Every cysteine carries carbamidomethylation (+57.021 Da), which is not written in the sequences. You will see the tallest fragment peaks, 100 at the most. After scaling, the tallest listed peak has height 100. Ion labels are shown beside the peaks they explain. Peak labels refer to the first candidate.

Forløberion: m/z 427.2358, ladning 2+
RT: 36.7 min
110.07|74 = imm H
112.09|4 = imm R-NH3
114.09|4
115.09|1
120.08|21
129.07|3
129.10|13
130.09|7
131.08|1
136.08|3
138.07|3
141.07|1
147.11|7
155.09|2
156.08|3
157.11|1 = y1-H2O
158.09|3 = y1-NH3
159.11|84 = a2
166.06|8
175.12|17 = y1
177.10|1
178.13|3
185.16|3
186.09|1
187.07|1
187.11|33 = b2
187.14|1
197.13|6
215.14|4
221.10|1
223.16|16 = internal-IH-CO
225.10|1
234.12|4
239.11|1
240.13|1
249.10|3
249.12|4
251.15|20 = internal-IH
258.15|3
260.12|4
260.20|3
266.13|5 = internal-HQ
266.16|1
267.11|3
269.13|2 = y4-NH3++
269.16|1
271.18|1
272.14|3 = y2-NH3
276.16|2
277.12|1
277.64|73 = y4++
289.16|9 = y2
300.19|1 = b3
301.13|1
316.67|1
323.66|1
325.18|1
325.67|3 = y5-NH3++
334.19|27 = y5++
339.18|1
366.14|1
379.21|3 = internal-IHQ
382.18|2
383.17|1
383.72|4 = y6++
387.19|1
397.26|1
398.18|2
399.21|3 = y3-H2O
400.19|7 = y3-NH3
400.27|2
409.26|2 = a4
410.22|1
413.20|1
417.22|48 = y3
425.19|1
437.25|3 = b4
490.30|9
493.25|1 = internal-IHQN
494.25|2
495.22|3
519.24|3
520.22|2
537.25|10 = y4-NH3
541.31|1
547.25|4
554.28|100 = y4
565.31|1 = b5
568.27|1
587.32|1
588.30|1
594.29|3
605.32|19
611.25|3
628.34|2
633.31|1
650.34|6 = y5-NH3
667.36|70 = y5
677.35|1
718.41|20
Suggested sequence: SVIHQNR - near certain
Mods: none; Formula: C35H60N14O11; Cleavage: one end was not made by the enzyme

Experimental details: Enzymatic digestion was performed using trypsin. Peptides were fragmented with HCD and the spectra were recorded on Orbitrap Exploris 480.